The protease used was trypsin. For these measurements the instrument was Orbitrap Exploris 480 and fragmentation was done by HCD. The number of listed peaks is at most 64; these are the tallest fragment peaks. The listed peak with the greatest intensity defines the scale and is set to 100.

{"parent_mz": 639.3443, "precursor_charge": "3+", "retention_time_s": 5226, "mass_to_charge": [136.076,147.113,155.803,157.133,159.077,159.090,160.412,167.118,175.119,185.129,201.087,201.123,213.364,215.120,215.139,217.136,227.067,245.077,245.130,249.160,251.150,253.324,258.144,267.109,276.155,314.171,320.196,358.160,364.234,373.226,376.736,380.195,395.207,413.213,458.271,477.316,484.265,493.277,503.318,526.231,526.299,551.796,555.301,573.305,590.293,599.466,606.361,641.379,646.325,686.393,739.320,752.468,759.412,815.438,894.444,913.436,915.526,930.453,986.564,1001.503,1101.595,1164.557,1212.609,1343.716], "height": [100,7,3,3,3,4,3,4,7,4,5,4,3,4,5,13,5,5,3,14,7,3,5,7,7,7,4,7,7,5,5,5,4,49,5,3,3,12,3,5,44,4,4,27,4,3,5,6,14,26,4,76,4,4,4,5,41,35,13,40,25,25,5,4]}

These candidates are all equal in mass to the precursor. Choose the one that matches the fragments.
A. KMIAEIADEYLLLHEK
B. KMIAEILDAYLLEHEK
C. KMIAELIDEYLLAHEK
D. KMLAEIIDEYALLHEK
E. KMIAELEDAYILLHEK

Which one? E, KMIAELEDAYILLHEK.

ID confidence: 99%
Labelled peaks:
136.076,imm. Y
147.113,y1
157.133,internal-IA-CO
185.129,internal-IA
201.087,internal-AE
217.136,internal-MI-CO
227.067,internal-ED-H2O
245.077,internal-ED
245.130,internal-MI
251.150,internal-LH
258.144,y2-H2O
267.109,internal-HE
276.155,y2
314.171,internal-IAE
320.196,y5++
358.160,internal-LED
364.234,internal-LLH
373.226,b3
376.736,y6++
380.195,internal-LHE
395.207,y3-H2O
413.213,y3
458.271,y7++
477.316,internal-ILLH
493.277,internal-LLHE
503.318,internal-YILL
526.299,y4
555.301,b5-H2O
573.305,b5
686.393,b6
752.468,y6
815.438,b7
913.436,b8-NH3
915.526,y7
930.453,b8
986.564,y8
1001.503,b9
1101.595,y9
1164.557,b10
1212.609,y10-H2O
1343.716,y11